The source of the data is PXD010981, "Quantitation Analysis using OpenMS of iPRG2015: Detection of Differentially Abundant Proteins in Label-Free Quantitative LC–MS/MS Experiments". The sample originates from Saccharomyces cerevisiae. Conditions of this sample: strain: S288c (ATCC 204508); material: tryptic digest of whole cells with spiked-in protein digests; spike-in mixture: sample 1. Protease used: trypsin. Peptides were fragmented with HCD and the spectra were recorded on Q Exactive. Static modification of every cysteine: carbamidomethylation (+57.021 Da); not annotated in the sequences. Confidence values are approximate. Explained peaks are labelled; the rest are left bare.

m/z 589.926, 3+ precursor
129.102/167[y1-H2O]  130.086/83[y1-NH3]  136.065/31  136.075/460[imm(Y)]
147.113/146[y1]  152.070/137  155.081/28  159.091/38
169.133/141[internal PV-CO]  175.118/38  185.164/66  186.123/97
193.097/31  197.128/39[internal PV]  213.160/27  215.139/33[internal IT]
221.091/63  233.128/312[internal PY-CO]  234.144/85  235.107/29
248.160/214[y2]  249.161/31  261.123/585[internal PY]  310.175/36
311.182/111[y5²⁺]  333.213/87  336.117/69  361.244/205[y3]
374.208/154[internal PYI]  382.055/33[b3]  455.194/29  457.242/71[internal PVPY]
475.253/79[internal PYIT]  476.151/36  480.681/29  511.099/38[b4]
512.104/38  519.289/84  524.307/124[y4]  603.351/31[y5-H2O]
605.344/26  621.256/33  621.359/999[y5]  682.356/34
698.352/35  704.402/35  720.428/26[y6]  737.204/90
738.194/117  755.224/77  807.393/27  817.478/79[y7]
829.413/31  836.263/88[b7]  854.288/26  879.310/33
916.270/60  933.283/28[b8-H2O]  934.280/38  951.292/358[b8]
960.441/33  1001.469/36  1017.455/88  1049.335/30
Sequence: AEQEPEVDPVPYITK with an iron(III) ion in place of three protons (+52.911 Da); the site is not settled
Conf.: 90%
From protein: Cell division control protein 48 (CDC48, P25694) | Species: Saccharomyces cerevisiae | Precursor neutral mass: 1766.756 Da